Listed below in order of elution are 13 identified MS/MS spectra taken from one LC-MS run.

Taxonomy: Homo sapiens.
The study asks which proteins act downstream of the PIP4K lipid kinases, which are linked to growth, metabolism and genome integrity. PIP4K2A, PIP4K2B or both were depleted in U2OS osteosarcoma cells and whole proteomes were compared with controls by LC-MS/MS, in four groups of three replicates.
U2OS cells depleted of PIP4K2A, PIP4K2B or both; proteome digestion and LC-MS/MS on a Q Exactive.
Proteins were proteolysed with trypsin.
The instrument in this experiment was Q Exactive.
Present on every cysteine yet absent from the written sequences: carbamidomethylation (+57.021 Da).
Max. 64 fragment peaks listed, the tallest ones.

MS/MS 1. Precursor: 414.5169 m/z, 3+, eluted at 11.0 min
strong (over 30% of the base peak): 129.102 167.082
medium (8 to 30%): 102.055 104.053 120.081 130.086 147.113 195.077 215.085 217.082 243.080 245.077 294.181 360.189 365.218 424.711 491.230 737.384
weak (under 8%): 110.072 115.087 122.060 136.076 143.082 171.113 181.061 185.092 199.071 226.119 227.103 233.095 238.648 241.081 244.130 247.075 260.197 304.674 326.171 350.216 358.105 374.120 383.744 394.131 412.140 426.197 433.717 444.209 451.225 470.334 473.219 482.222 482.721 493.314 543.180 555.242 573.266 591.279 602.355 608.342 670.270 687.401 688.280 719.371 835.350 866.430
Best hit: EMDEEDKAFK
Confidence: 99%
Mass error: +0.6 ppm
Cleavages seen: 8 of 9
Marked peaks: 129.102 -> y1-18, 147.113 -> y1, 217.082 -> internal DE-28, 424.711 -> y7-18^2, 130.086 -> y1-17, 491.230 -> y8^2, 245.077 -> internal DE, 120.081 -> immonium F, 104.053 -> immonium M, 737.384 -> y6, 102.055 -> a1, 365.218 -> y3, 360.189 -> y6-18^2, 294.181 -> y2, 243.080 -> b2-18, 608.342 -> y5, 493.314 -> y4, 482.721 -> y8-17^2, 304.674 -> y5^2, 719.371 -> y6-18, 233.095 -> a2, 433.717 -> y7^2, 244.130 -> internal DK, 444.209 -> internal EDKA, 358.105 -> b3-18, 247.075 -> internal MD, 866.430 -> y7, 482.222 -> y8-18^2, 374.120 -> internal DEE, 238.648 -> y4-17^2

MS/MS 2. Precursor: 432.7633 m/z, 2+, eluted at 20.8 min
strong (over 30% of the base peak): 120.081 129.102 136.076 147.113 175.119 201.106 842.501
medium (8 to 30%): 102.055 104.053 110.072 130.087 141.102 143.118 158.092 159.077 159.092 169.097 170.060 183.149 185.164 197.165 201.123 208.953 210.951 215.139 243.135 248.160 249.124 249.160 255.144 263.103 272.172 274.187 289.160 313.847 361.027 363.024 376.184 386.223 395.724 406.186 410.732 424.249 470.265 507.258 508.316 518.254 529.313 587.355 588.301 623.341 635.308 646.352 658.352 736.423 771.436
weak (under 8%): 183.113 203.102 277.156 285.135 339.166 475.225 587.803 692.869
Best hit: KIDFLTK
Confidence: 99%
Mass error: +0.5 ppm
Cleavages seen: 5 of 6
Marked peaks: 129.102 -> y1-18, 120.081 -> immonium F, 147.113 -> y1, 736.423 -> y6, 130.087 -> y1-17, 424.249 -> precursor-17^2, 623.341 -> y5, 248.160 -> y2, 376.184 -> internal IDF, 508.316 -> y4

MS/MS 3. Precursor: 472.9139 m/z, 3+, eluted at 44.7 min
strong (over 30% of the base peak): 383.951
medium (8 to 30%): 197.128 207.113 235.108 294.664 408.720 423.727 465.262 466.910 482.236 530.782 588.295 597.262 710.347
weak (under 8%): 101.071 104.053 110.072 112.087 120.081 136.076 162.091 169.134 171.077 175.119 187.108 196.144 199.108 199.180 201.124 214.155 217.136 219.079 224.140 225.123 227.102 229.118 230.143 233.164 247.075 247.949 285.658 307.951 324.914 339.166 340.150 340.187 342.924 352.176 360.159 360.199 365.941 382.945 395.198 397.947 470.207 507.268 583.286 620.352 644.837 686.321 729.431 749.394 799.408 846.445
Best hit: QLDMILDEQRR
Confidence: 99%
Mass error: +0.5 ppm
Cleavages seen: 9 of 10
Marked peaks: 588.295 -> y9^2, 466.910 -> precursor-18^3, 465.262 -> y7^2, 294.664 -> y4^2, 408.720 -> y6^2, 530.782 -> y8^2, 175.119 -> y1, 230.143 -> y3^2, 214.155 -> a2, 686.321 -> y5-17, 225.123 -> b2-17, 340.150 -> b3-17, 799.408 -> y6-17, 644.837 -> y10^2, 470.207 -> b4-18, 104.053 -> immonium M, 352.176 -> y5^2, 339.166 -> b3-18, 583.286 -> b5-18, 112.087 -> immonium R-17, 101.071 -> a1, 285.658 -> y4-18^2, 224.140 -> b2-18, 360.159 -> internal LDM
Apparently also in the isolation window: VPELFANR, 2+, precursor 473.26. Ions: 197.128 -> b2, 360.199 -> y3, 507.268 -> y4, 620.352 -> y5, 749.394 -> y6, 846.445 -> y7

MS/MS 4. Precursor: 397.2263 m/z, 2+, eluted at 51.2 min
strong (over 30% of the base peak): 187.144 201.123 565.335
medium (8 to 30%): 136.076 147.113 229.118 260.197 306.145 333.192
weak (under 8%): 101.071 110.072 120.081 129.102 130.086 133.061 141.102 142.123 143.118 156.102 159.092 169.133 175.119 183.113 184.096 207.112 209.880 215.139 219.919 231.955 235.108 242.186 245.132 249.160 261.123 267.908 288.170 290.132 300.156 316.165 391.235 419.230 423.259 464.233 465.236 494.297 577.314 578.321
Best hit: DIAAYIK
Confidence: 99%
Mass error: -0.1 ppm
Cleavages seen: 5 of 6
Marked peaks: 201.123 -> a2, 565.335 -> y5, 306.145 -> internal AAY, 136.076 -> immonium Y, 147.113 -> y1, 260.197 -> y2, 229.118 -> b2, 129.102 -> y1-18, 494.297 -> y4, 423.259 -> y3, 130.086 -> y1-17, 235.108 -> internal AY, 419.230 -> internal IAAY, 242.186 -> y2-18, 300.156 -> b3, 207.112 -> internal AY-28

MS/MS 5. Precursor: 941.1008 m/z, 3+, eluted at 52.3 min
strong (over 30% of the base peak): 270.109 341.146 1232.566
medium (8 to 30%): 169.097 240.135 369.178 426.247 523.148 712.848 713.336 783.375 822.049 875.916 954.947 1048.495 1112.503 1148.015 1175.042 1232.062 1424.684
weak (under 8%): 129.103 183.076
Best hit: [Acetyl]-SASAPAAEGEGTPTQPASEKEPEMPGPR
Confidence: 90%
Mass error: -2.4 ppm
Cleavages seen: 8 of 27
Marked peaks: 270.109 -> b3-18, 1232.566 -> y24^2 13C, 341.146 -> b4-18, 783.375 -> y7, 1232.062 -> y24^2, 875.916 -> y16^2, 954.947 -> y18^2, 1112.503 -> y21^2, 169.097 -> internal AP, 1424.684 -> y13, 1148.015 -> y22^2, 712.848 -> y13^2, 1175.042 -> y23-17^2, 426.247 -> y4, 183.076 -> b2-18

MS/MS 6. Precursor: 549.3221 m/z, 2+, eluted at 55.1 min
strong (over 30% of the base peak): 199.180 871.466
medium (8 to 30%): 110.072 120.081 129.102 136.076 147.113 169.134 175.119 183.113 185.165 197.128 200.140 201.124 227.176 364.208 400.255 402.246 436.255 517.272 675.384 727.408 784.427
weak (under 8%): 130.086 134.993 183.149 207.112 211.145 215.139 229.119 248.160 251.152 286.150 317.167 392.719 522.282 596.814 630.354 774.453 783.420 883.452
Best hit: LLSGPLDQVR
Confidence: 90%
Mass error: +5.1 ppm
Cleavages seen: 7 of 9
Marked peaks: 871.466 -> y8, 199.180 -> a2, 364.208 -> y6^2, 227.176 -> b2, 784.427 -> y7, 201.124 -> internal LS, 727.408 -> y6, 175.119 -> y1, 517.272 -> y4, 402.246 -> y3, 183.113 -> internal LS-18, 392.719 -> y7^2, 229.119 -> internal LD, 630.354 -> y5, 183.149 -> internal PL-28, 211.145 -> internal PL

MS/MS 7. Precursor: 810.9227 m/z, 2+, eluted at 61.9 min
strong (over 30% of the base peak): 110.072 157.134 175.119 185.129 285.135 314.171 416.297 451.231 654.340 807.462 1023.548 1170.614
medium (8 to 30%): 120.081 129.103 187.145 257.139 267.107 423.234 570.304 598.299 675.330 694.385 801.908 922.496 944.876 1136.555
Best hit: ALEHFTDLYDIKR
Confidence: 99%
Mass error: +0.1 ppm
Cleavages seen: 9 of 12
Marked peaks: 1023.548 -> y8, 654.340 -> y10^2, 110.072 -> immonium H, 1170.614 -> y9, 175.119 -> y1, 416.297 -> y3, 185.129 -> b2, 314.171 -> b3, 157.134 -> a2, 451.231 -> b4, 285.135 -> internal HF, 807.462 -> y6, 267.107 -> internal EH, 694.385 -> y5, 423.234 -> a4, 598.299 -> b5, 922.496 -> y7, 120.081 -> immonium F, 801.908 -> precursor-18^2, 570.304 -> a5, 257.139 -> internal HF-28

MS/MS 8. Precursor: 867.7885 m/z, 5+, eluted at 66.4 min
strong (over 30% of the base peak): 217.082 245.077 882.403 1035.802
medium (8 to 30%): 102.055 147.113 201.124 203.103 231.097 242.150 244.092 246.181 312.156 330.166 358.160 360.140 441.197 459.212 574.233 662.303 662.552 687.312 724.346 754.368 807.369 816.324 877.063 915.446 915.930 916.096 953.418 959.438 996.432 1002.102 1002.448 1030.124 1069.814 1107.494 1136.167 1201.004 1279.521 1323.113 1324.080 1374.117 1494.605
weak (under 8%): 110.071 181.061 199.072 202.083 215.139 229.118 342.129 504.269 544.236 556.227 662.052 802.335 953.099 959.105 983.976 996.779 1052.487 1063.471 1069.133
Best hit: DELTDLDQSNVTEETPEGEEHHPVADTENKENEVEEVK
Confidence: 90%
Mass error: -1.0 ppm
Cleavages seen: 18 of 37
Marked peaks: 245.077 -> b2, 882.403 -> y23^3, 217.082 -> a2, 1035.802 -> y27^3, 915.446 -> y16^2, 231.097 -> internal TE, 358.160 -> b3, 916.096 -> y24^3, 1323.113 -> y23^2, 246.181 -> y2, 459.212 -> b4, 959.438 -> y25^3 13C, 360.140 -> internal TEE, 147.113 -> y1, 724.346 -> y12^2, 687.312 -> b6, 203.103 -> internal TE-28, 1002.102 -> y26^3, 330.166 -> a3, 441.197 -> b4-18, 102.055 -> immonium E, 244.092 -> internal DQ, 201.124 -> internal VT, 574.233 -> b5, 959.105 -> y25^3, 983.976 -> y17^2, 556.227 -> b5-18, 1052.487 -> y18^2, 202.083 -> internal SN, 110.071 -> immonium H, 229.118 -> internal DL, 215.139 -> internal LT, 342.129 -> internal TEE-18, 802.335 -> b7, 504.269 -> y4

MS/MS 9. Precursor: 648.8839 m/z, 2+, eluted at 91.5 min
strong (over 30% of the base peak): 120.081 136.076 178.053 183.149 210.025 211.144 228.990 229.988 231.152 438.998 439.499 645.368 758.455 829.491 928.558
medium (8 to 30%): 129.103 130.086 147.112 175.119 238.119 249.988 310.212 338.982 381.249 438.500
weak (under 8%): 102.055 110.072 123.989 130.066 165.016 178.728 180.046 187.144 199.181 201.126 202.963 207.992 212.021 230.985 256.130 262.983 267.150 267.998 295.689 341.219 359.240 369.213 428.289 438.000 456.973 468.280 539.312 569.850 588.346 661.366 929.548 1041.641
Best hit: ASPLVAIGQTLAR
Confidence: 99%
Mass error: -2.2 ppm
Cleavages seen: 9 of 12
Marked peaks: 829.491 -> y8, 645.368 -> y6, 928.558 -> y9, 758.455 -> y7, 310.212 -> internal PLV, 238.119 -> b3-18, 381.249 -> internal PLVA, 175.119 -> y1, 256.130 -> b3, 369.213 -> b4, 341.219 -> a4, 588.346 -> y5, 1041.641 -> y10, 569.850 -> y11^2, 468.280 -> b5, 359.240 -> y3

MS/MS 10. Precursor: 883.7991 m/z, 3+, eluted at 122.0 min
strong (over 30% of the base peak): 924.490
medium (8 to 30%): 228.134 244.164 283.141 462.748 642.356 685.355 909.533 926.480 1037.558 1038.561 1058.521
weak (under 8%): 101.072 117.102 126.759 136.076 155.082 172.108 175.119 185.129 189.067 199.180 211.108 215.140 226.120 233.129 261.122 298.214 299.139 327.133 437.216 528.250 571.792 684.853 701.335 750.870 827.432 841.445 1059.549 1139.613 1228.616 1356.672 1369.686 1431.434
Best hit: VQQELSRPGMLEMLLPGQPEAVAR
Confidence: 90%
Mass error: -0.9 ppm
Cleavages seen: 9 of 23
Marked peaks: 924.490 -> y9, 642.356 -> y6, 685.355 -> b6, 462.748 -> y9^2, 283.141 -> internal PGQ, 1038.561 -> y10 13C, 1037.558 -> y10, 228.134 -> b2, 841.445 -> b7, 175.119 -> y1, 684.853 -> b12^2, 101.072 -> immonium Q, 528.250 -> internal PGMLE, 211.108 -> b2-17, 827.432 -> y8, 226.120 -> internal QP, 155.082 -> internal PG, 189.067 -> internal GM

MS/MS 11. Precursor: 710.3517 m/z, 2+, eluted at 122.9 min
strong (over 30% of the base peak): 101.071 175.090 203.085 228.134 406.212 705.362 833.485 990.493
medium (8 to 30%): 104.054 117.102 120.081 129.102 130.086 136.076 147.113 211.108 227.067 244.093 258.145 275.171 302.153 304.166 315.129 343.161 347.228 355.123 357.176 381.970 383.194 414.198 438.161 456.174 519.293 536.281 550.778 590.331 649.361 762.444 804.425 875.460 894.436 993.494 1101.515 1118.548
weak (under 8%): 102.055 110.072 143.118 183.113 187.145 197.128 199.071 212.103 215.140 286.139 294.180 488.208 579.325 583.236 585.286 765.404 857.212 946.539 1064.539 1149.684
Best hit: MAVQDAVDALMQK
Confidence: 99%
Mass error: -0.7 ppm
Cleavages seen: 11 of 12
Marked peaks: 203.085 -> b2, 228.134 -> internal VQ, 990.493 -> y9, 175.090 -> a2, 406.212 -> y3, 705.362 -> y6, 101.071 -> immonium Q, 302.153 -> b3, 147.113 -> y1, 804.425 -> y7, 1101.515 -> y10-17, 1118.548 -> y10, 590.331 -> y5, 519.293 -> y4, 875.460 -> y8, 315.129 -> internal QDA, 258.145 -> y2-17, 129.102 -> y1-18, 104.054 -> immonium M, 244.093 -> internal QD, 275.171 -> y2, 343.161 -> internal VQD, 414.198 -> internal AVQD, 130.086 -> y1-17, 550.778 -> y10-18^2, 357.176 -> internal AVDA, 286.139 -> internal DAV

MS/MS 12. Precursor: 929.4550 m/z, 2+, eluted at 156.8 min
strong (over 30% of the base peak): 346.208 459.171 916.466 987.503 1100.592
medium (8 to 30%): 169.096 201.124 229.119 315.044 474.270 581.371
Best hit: DDIDLDALAAEIEGAGAAK
Confidence: 90%
Mass error: -2.6 ppm
Cleavages seen: 6 of 18
Marked peaks: 987.503 -> y11, 459.171 -> b4, 1100.592 -> y12, 346.208 -> y4, 916.466 -> y10, 474.270 -> y6, 229.119 -> internal DI, 201.124 -> y2-17

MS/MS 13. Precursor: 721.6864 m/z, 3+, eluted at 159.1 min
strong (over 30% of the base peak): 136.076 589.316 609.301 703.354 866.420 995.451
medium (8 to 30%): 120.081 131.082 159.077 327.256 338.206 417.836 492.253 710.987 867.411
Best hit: SAATDIFSYLVEYNPSMVR
Confidence: 90%
Mass error: +0.9 ppm
Cleavages seen: 6 of 18
Marked peaks: 589.316 -> y5, 136.076 -> immonium Y, 703.354 -> y6, 995.451 -> y8, 866.420 -> y7, 131.082 -> a2, 120.081 -> immonium F, 159.077 -> b2, 492.253 -> y4